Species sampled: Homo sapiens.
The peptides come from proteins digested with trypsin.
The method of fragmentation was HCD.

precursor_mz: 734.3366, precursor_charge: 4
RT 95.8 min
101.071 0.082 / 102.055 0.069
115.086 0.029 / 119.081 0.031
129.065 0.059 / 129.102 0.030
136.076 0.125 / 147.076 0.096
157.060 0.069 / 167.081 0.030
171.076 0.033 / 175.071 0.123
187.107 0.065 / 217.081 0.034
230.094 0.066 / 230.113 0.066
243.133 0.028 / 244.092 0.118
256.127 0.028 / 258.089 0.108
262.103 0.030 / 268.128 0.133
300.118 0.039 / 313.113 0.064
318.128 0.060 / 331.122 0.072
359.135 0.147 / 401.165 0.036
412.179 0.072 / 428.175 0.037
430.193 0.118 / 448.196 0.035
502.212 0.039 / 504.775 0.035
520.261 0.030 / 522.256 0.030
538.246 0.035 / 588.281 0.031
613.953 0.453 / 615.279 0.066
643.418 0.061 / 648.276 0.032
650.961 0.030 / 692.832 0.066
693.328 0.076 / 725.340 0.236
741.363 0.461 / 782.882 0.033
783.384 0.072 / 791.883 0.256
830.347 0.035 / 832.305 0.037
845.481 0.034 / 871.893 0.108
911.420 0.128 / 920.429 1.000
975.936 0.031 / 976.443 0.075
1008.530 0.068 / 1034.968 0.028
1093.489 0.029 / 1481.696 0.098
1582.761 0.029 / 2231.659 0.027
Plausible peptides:
1) SSSSVTTSETQPC[Carbamidomethyl]TPSSSDYSDLQRVK (prob. 90%)
Calculated mass: 2933.3196 Da
Bonds covered: 12 of 26
Protein: Vasodilator-stimulated phosphoprotein (VASP, P50552)
Species: Homo sapiens
Fragment ions:
y16++	920.429
y13++	741.363
y16+++	613.953
y14++	791.883
internal PC[Carbamidomethyl]T	359.135
y16-H2O++	911.420
imm Y	136.076
b2+	175.071
b5-H2O+	430.193
b3-H2O+	244.092
internal PC[Carbamidomethyl]	258.089
y15++	871.893
y13+	1481.696
a2+	147.076
imm Q	101.071
y12++ 13C	693.328
b4-H2O+	331.122
y14-NH3++	783.384
b2-H2O+	157.060
imm E	102.055
y8+	1008.530
internal TQ	230.113
internal PC[Carbamidomethyl]-CO	230.094
y12++	692.832
internal SV	187.107
y5+	643.418
internal TSE	318.128
internal TSE-H2O	300.118
y8++	504.775
b5+	448.196
y7+	845.481
internal SE	217.081
y14-H2O++	782.882
y17-NH3++	975.936
y1-H2O+	129.102
b3+	262.103
y14+	1582.761
y18++	1034.968